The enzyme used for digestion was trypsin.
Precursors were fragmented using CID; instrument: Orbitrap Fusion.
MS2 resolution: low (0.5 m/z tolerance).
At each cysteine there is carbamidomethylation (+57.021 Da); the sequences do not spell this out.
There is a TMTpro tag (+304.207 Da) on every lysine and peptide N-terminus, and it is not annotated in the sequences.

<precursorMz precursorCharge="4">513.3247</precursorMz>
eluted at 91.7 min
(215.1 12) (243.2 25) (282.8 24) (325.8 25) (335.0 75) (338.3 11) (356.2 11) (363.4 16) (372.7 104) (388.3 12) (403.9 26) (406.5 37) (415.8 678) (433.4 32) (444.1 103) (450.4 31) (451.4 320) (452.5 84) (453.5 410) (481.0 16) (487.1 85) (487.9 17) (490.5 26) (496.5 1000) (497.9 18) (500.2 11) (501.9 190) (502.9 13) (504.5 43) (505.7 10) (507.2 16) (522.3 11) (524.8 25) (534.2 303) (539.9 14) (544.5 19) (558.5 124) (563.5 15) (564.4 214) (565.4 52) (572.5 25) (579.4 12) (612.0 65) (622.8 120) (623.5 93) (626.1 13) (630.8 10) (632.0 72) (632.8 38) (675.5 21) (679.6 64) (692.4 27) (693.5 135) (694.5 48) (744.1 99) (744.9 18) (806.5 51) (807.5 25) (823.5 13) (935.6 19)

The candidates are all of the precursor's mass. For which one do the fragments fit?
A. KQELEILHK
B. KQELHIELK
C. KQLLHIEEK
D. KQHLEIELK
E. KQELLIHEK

Option D: KQHLEIELK.

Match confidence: high
Fragment ions: y1 = 451.4; y2 = 564.4; y2^2+ = 282.8; y3 = 693.5; y4 = 806.5; y4^2+ = 403.9; y6^2+ = 524.8; b3^2+ = 501.9; b4^2+ = 558.5; b4^3+ = 372.7; b5^2+ = 622.8; b5^3+ = 415.8; b6^2+ = 679.6; b6^3+ = 453.5; b7^2+ = 744.1; b7^3+ = 496.5; b8^3+ = 534.2; y3-18 = 675.5; y1 isotope = 452.5; y2 isotope = 565.4; y3 isotope = 694.5; y4 isotope = 807.5